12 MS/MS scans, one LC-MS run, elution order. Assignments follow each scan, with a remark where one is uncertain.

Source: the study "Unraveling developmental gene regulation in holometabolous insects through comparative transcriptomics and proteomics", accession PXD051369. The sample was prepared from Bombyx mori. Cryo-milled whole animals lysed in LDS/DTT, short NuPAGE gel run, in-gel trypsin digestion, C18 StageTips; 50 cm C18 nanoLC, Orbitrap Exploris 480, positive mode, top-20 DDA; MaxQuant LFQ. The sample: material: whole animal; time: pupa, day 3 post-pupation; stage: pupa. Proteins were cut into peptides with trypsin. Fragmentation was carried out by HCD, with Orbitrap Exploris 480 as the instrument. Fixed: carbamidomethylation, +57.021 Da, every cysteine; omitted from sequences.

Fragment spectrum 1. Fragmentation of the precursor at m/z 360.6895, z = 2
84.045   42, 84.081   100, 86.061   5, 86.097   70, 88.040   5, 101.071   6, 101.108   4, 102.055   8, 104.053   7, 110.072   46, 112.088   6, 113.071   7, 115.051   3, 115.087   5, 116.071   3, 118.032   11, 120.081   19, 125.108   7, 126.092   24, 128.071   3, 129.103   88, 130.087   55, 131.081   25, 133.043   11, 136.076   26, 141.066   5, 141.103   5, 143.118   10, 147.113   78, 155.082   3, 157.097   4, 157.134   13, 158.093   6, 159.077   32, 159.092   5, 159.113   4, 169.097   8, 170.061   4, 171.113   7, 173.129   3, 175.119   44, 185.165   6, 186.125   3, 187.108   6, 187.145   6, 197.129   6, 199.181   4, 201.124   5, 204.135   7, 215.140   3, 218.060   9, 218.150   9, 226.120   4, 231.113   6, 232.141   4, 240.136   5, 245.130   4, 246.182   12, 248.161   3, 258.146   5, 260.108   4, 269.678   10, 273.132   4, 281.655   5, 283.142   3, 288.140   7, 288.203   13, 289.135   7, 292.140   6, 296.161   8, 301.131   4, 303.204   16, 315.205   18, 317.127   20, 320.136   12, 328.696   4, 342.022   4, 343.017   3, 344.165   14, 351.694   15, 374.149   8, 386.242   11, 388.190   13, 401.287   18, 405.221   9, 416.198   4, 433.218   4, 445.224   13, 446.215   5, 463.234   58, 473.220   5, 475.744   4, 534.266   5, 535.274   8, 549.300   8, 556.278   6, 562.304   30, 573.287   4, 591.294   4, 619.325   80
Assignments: 147.11 (y1+ +K); 246.18 (y2+ +V); 303.20 (y3+ +G); 463.23 (y4+ +C); 562.30 (y5+ +V); 281.66 (y5++); 619.33 (y6+ +G); 159.08 (b2+ +TG); 258.15 (b3+ +V); 129.10 (y1-H2O+); 130.09 (y1-NH3+); 445.22 (y4-H2O+); 141.07 (b2-H2O+); 240.14 (b3-H2O+); 131.08 (a2+); 317.13 (internal GVC); 374.15 (internal GVCG); 416.20 (internal VCGV); 84.08 (immonium K-NH3); 101.11 (immonium K); 133.04 (immonium C(cam))
Possible sequences:
* TGVCGVK: 0.95

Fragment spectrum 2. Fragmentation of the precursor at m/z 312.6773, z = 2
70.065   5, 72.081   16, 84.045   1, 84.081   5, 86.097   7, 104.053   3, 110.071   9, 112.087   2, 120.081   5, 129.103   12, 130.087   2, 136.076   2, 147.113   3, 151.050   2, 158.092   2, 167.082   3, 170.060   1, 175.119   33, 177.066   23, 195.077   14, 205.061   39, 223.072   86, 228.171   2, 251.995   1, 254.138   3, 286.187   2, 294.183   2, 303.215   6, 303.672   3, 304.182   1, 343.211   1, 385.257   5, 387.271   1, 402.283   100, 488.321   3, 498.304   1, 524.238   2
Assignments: no assignments
Possible sequences: unassigned

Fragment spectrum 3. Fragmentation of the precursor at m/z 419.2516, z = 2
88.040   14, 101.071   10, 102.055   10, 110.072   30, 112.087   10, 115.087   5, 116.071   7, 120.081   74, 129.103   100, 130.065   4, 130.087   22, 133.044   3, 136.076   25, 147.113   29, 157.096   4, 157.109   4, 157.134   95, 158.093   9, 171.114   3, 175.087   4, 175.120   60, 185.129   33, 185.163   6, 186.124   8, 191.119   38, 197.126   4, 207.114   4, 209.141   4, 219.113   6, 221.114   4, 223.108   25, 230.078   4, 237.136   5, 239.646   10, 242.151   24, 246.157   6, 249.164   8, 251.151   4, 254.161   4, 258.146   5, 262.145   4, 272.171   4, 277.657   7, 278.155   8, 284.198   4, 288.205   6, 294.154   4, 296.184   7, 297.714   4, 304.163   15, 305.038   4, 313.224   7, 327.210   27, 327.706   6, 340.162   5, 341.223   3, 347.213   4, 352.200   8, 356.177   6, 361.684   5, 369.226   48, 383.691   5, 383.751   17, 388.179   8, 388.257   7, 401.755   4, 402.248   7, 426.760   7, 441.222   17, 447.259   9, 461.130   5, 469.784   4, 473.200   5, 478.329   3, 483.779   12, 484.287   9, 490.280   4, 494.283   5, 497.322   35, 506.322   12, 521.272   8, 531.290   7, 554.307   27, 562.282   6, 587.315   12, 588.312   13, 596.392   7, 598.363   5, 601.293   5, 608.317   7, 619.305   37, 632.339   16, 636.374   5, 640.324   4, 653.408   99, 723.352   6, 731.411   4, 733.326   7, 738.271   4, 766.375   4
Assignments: 175.12 (y1+ +R); 304.16 (y2+ +E); 441.22 (y3+ +H); 554.31 (y4+ +L); 277.66 (y4++); 185.13 (b2+ +AL); 284.20 (b3+ +V); 157.11 (y1-H2O+); 158.09 (y1-NH3+); 157.13 (a2+); 102.06 (immonium E); 110.07 (immonium H); 112.09 (immonium R-NH3)
Possible sequences:
* ALVLHER: 0.45
Probably mixed in: AIGVKPPR [z=2] - 242.15 (b3+); 272.17 (y2+); 369.23 (y3+); 497.32 (y4+); 596.39 (y5+); 653.41 (y6+)

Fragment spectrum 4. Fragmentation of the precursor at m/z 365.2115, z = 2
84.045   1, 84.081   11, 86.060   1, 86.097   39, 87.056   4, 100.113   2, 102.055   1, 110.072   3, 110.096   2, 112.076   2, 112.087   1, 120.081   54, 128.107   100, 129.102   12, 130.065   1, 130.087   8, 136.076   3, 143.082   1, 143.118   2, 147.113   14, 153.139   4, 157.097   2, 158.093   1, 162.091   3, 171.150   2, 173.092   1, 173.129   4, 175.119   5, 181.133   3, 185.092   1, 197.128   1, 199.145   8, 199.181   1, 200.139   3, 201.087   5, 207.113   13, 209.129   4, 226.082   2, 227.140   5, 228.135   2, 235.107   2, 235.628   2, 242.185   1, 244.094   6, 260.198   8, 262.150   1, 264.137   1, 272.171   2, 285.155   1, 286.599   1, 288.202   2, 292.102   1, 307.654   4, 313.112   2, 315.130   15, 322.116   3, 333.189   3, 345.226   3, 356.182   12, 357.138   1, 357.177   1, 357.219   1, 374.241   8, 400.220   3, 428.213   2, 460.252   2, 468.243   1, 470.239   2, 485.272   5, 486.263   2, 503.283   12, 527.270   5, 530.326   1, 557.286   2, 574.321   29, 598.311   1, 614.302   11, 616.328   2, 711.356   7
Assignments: no assignments
Possible sequences: no confident match

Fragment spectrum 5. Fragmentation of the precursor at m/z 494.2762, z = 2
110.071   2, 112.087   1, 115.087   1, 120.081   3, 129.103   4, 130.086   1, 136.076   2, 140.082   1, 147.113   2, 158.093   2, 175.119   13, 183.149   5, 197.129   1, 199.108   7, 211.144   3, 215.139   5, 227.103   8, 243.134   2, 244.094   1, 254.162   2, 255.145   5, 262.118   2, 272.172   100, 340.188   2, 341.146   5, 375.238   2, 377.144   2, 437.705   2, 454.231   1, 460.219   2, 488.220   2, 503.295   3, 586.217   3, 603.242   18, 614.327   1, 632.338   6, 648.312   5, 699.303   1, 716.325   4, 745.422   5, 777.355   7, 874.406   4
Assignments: 175.12 (y1+ +R); 375.24 (y3+ +SL); 503.30 (y4+ +Q); 632.34 (y5+ +E); 745.42 (y6+ +I); 243.13 (b2+ +EL); 158.09 (y1-NH3+); 614.33 (y5-H2O+); 215.14 (a2+); 112.09 (immonium R-NH3)
Possible sequences:
* ELIEQSLR: 0.90

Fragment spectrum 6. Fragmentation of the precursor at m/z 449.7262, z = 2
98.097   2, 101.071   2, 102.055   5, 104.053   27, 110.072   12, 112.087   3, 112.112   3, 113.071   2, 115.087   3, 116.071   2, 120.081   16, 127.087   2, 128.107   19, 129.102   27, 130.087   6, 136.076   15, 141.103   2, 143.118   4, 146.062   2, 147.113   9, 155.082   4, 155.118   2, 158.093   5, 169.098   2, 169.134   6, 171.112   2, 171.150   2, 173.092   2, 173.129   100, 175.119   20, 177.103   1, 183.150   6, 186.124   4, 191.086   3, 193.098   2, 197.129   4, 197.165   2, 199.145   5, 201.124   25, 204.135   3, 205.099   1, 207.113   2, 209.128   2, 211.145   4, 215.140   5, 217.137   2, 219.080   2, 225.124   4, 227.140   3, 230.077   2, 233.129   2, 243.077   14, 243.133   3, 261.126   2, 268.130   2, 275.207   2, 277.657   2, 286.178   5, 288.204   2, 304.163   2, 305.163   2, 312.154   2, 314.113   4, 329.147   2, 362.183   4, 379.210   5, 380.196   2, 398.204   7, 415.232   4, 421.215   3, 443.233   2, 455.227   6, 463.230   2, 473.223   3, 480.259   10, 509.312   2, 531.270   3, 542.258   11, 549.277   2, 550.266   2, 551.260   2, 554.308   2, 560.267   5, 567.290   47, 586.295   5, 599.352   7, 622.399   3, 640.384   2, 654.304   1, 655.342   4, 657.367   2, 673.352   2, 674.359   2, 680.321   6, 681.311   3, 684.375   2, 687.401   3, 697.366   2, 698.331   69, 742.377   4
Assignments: 175.12 (y1+ +R); 379.21 (y3+ +GF); 480.26 (y4+ +T); 567.29 (y5+ +S); 698.33 (y6+ +M); 201.12 (b2+ +SL); 158.09 (y1-NH3+); 305.16 (y2-NH3+); 362.18 (y3-NH3+); 463.23 (y4-NH3+); 549.28 (y5-H2O+); 550.27 (y5-NH3+); 680.32 (y6-H2O+); 681.31 (y6-NH3+); 173.13 (a2+); 177.10 (internal GF-CO); 191.09 (internal MS-CO); 205.10 (internal GF); 219.08 (internal MS); 104.05 (immonium M); 112.09 (immonium R-NH3); 120.08 (immonium F)
Possible sequences:
* SLMSTGFR: 0.90

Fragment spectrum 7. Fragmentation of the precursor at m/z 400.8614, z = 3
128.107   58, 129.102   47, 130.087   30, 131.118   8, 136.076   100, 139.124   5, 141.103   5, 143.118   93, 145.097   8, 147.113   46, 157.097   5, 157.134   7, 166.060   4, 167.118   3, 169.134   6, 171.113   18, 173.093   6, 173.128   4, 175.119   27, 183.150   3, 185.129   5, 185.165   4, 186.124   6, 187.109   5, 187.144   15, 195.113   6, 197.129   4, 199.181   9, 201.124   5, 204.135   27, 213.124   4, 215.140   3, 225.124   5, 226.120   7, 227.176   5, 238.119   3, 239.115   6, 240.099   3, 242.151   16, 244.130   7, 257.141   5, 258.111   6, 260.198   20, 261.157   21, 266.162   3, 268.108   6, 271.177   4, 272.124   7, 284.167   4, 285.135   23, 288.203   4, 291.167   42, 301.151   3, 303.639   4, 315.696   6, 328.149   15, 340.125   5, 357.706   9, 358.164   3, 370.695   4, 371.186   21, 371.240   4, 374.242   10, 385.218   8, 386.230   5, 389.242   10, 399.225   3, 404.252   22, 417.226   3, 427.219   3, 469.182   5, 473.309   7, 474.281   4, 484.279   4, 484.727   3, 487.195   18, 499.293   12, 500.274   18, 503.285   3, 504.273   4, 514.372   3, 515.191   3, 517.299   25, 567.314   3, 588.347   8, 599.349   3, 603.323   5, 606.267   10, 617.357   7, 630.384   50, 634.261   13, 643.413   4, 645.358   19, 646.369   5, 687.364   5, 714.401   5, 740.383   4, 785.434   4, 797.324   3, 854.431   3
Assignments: 147.11 (y1+ +K); 204.14 (y2+ +G); 291.17 (y3+ +S); 404.25 (y4+ +L); 567.31 (y5+ +Y); 285.14 (b2+ +FH); 487.20 (b4+ +SD); 634.26 (b5+ +F); 797.32 (b6+ +Y); 129.10 (y1-H2O+); 130.09 (y1-NH3+); 186.12 (y2-H2O+); 187.11 (y2-NH3+); 469.18 (b4-H2O+); 257.14 (a2+); 606.27 (a5+); 340.13 (internal HSD); 136.08 (immonium Y)
Possible sequences:
* FHSDFYLSGK: 0.99
Probably mixed in: TLMNHEWIR [z=3] - 175.12 (y1+); 215.14 (b2+); 288.20 (y2+); 474.28 (y3+); 603.32 (y4+); 740.38 (y5+); 854.43 (y6+)

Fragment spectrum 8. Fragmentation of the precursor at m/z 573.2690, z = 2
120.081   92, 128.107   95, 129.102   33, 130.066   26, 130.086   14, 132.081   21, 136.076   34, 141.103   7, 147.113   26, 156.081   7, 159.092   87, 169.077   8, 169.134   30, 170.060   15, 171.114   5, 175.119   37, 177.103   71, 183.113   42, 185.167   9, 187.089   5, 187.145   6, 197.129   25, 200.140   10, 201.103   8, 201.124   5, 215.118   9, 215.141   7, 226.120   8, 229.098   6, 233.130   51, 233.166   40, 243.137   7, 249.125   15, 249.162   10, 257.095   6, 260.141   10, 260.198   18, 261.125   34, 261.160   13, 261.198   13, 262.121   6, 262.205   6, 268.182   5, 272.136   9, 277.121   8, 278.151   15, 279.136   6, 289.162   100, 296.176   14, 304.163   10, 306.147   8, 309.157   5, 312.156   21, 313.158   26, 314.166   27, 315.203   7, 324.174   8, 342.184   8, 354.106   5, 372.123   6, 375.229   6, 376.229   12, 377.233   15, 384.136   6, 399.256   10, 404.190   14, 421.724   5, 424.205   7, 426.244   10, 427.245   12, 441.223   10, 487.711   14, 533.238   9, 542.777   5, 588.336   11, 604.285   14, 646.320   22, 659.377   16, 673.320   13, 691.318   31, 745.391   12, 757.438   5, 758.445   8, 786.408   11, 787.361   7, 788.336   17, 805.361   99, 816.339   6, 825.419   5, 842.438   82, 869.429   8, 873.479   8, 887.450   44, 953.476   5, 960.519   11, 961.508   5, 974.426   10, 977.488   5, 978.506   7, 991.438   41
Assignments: no assignments
Possible sequences: unidentified

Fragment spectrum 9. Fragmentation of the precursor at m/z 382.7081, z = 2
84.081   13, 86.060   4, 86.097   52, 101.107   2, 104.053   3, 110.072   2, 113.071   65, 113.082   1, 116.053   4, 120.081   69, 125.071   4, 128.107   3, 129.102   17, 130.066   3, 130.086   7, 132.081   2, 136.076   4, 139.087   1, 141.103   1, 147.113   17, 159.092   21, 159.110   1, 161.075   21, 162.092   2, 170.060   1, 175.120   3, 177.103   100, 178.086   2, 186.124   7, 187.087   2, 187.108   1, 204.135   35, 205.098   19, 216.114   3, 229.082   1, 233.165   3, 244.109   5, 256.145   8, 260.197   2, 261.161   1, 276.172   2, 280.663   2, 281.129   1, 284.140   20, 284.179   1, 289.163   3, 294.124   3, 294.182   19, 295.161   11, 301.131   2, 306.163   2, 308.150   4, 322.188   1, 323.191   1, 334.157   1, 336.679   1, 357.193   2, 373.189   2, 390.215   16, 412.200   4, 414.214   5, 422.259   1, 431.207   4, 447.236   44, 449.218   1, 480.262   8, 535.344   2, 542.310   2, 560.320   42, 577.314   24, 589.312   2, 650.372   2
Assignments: 147.11 (y1+ +K); 204.14 (y2+ +G); 390.22 (y3+ +W); 447.24 (y4+ +G); 560.32 (y5+ +L); 280.66 (y5++); 205.10 (b2+ +GF); 129.10 (y1-H2O+); 130.09 (y1-NH3+); 186.12 (y2-H2O+); 187.11 (y2-NH3+); 373.19 (y3-NH3+); 187.09 (b2-H2O+); 357.19 (b4-H2O+); 177.10 (a2+); 216.11 (internal GW-CO); 233.17 (internal FL-CO); 244.11 (internal GW); 261.16 (internal FL); 301.13 (internal GWG); 414.21 (internal LGWG); 84.08 (immonium K-NH3); 86.10 (immonium L/I); 101.11 (immonium K); 120.08 (immonium F); 159.09 (immonium W)
Possible sequences:
* GFLGWGK: 0.90

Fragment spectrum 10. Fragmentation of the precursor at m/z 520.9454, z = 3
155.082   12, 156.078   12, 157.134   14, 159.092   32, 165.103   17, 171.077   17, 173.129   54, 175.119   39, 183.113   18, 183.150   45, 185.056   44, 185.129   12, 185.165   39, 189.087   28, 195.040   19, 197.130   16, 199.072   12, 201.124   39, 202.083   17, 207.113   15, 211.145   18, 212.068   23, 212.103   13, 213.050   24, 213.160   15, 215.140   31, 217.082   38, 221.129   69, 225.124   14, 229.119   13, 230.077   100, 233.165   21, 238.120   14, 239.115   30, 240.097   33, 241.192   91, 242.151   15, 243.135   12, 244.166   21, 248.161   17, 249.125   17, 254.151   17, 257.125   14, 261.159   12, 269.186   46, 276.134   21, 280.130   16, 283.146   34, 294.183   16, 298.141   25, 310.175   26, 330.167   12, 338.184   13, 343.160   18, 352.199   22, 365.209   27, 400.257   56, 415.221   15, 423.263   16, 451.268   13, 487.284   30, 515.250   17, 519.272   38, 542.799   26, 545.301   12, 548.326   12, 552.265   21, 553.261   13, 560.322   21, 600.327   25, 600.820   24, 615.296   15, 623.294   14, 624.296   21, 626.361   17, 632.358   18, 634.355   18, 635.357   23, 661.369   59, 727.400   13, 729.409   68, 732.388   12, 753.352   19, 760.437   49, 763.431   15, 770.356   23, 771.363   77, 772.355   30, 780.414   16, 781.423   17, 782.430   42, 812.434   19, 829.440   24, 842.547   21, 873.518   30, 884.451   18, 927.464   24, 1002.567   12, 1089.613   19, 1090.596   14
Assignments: 310.18 (y2+ +YK); 423.26 (y3+ +L); 560.32 (y4+ +H); 661.37 (y5+ +T); 760.44 (y6+ +V); 873.52 (y7+ +L); 1002.57 (y8+ +E); 1089.61 (y9+ +S); 545.30 (y9++); 230.08 (b2+ +DN); 343.16 (b3+ +L); 600.33 (y10-H2O++); 600.82 (y10-NH3++); 212.07 (b2-H2O+); 213.05 (b2-NH3+); 202.08 (a2+); 780.41 (precursor++)
Possible sequences:
* DNLQSELVTHLYK with an M+1 precursor: 0.90

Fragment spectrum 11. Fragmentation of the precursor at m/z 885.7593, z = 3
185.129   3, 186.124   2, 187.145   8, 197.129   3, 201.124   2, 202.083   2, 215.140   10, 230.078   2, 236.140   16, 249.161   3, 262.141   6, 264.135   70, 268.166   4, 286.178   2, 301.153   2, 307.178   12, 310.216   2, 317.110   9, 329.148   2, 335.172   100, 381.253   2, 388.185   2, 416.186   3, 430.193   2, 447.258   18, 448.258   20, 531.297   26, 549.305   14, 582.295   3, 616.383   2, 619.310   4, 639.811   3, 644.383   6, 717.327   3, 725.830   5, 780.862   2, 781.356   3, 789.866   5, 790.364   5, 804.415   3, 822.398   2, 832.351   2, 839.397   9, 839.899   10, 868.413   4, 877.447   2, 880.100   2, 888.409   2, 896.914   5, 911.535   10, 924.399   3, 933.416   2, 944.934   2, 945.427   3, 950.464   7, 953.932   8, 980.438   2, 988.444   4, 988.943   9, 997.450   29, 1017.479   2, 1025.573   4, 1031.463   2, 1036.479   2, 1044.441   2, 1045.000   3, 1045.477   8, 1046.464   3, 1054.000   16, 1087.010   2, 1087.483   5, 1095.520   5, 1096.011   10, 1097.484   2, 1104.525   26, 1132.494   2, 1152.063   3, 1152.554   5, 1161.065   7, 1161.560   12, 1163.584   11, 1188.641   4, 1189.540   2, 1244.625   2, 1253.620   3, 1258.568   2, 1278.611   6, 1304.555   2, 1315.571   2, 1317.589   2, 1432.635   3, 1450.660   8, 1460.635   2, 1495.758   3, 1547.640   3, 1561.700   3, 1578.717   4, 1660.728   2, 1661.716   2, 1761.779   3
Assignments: no assignments
Possible sequences: no peptide assigned

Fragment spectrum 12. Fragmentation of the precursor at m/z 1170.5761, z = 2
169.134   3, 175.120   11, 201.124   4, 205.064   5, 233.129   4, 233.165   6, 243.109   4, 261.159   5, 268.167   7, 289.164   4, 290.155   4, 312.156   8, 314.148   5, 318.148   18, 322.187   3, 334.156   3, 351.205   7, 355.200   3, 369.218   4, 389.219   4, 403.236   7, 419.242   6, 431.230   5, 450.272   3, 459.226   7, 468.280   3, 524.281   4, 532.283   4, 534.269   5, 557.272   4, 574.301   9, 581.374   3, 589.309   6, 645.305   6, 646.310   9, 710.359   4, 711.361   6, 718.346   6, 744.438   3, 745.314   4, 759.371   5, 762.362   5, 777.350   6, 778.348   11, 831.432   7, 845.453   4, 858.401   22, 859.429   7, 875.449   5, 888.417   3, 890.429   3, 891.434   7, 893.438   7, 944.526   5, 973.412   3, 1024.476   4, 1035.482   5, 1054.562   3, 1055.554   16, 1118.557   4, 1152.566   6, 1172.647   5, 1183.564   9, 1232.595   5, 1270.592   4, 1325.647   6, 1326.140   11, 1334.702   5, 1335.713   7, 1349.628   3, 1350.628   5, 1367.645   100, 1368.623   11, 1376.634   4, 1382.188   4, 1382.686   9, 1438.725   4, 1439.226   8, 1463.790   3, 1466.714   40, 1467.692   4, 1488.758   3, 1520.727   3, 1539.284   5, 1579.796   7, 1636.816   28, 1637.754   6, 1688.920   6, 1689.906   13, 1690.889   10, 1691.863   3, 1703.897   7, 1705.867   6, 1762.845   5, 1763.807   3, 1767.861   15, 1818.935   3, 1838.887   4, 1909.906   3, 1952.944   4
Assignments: 759.37 (y7+); 888.42 (y8+ +E); 1035.48 (y9+ +F); 1520.73 (y14+); 1762.85 (y17+ +GGQ); 1909.91 (y18+ +F); 205.06 (b2+ +M(ox)G); 318.15 (b3+ +L); 431.23 (b4+ +L); 859.43 (b9-H2O+); 290.16 (a3+); 403.24 (a4+)
Possible sequences:
* M(ox)GLLFGGQGSDLLFEGGSFYTK: 0.60